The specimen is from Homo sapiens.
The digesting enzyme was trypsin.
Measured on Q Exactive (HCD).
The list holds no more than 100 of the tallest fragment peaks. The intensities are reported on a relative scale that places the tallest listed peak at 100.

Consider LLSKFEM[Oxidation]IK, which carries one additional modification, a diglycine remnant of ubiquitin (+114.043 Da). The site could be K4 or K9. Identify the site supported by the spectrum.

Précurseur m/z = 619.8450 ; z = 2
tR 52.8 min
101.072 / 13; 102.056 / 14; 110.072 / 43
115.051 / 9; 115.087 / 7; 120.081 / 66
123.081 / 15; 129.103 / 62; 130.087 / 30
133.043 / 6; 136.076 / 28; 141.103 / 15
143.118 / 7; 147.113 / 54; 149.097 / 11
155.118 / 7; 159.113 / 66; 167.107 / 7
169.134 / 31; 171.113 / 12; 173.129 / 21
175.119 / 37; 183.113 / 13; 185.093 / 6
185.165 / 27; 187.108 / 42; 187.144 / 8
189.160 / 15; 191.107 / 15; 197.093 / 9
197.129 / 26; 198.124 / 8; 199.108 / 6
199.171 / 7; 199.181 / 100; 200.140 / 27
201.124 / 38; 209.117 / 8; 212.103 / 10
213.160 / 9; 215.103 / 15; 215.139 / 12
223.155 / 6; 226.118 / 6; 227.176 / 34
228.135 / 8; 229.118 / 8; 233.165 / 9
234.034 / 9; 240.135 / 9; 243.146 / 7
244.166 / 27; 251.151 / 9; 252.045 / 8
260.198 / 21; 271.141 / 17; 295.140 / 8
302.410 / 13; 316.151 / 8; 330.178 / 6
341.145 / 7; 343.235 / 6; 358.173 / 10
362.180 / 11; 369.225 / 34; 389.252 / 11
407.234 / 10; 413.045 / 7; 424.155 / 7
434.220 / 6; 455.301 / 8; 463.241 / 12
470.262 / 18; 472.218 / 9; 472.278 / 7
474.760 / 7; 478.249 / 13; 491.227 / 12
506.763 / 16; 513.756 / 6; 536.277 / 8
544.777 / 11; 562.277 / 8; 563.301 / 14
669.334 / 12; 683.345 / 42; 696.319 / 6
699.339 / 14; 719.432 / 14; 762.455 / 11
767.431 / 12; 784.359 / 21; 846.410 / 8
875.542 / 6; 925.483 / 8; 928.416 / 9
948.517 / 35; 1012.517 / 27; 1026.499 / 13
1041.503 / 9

With the modification at K4, the peptide reads LLSK[GG]FEM[Oxidation]IK. The fragment evidence, y_1 at 147.113, y_2 at 260.198 and y_5 at 683.345, agrees with K4 but not with K9.

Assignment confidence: 99%
Peak annotations: 147.113 = y_1, 260.198 = y_2, 407.234 = y_3, 536.277 = y_4, 683.345 = y_5, 925.483 = y_6, 463.241 = y_6(2+), 1012.517 = y_7, 506.763 = y_7(2+), 563.301 = y_8(2+), 227.176 = b_2, 129.103 = y_1-H2O, 130.087 = y_1-NH3, 343.235 = y_3-CH4SO, 472.278 = y_4-CH4SO, 948.517 = y_7-CH4SO, 474.760 = y_7-CH4SO(2+), 199.181 = a_2, 424.155 = internal FEM[Oxidation], 102.056 = immonium E, 120.081 = immonium F